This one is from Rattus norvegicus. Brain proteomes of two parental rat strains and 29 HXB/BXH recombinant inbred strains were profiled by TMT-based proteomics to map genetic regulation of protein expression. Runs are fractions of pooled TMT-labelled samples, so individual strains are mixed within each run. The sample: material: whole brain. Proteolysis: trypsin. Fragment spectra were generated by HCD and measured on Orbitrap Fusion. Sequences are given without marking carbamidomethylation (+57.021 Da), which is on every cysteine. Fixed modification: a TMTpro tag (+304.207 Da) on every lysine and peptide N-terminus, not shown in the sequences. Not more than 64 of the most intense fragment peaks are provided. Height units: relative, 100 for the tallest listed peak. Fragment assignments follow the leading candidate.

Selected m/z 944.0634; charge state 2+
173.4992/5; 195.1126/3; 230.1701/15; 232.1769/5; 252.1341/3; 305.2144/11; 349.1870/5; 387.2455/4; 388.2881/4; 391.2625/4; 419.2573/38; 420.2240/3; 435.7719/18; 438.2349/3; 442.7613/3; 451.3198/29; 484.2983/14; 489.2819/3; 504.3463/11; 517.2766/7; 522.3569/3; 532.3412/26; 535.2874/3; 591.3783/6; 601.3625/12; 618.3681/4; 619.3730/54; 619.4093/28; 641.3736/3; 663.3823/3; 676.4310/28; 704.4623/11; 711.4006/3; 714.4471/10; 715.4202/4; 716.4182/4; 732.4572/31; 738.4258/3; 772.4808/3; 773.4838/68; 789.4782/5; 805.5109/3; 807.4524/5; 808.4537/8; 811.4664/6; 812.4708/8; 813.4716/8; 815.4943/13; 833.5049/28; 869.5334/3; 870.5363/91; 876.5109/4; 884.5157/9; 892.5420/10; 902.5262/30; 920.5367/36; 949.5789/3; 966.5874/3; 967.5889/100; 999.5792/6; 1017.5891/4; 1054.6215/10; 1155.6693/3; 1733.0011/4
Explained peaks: 451.3198 -> y1 +K, 522.3569 -> y2 +A, 619.4093 -> y3 +P, 676.4310 -> y4 +G, 773.4838 -> y5 +P, 870.5363 -> y6 +P, 435.7719 -> y6++, 967.5889 -> y7 +P, 484.2983 -> y7++, 1054.6215 -> y8 +S, 1155.6693 -> y9 +T, 419.2573 -> b1 +N, 532.3412 -> b2 +L, 619.3730 -> b3 +S, 732.4572 -> b4 +I, 833.5049 -> b5 +T, 920.5367 -> b6 +S, 1017.5891 -> b7 +P, 601.3625 -> b3-H2O, 714.4471 -> b4-H2O, 815.4943 -> b5-H2O, 902.5262 -> b6-H2O, 999.5792 -> b7-H2O, 391.2625 -> a1, 504.3463 -> a2, 591.3783 -> a3, 704.4623 -> a4, 805.5109 -> a5, 892.5420 -> a6, 195.1126 -> int(PP), 252.1341 -> int(PPG), 349.1870 -> int(PPPG), 420.2240 -> int(PPGPA), 517.2766 -> int(PPPGPA), 305.2144 -> intact tag
Best match: NLSITSPPPGPAK
How sure: near certain
Formula: C73[13C]14H145N17[15N]4O24; Monoisotopic mass: 1886.1122 Da; Explained intensity: 84%; Bond coverage: 12 of 12; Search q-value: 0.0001; Protein's organism: Rattus norvegicus; Order not shown by the fragments: none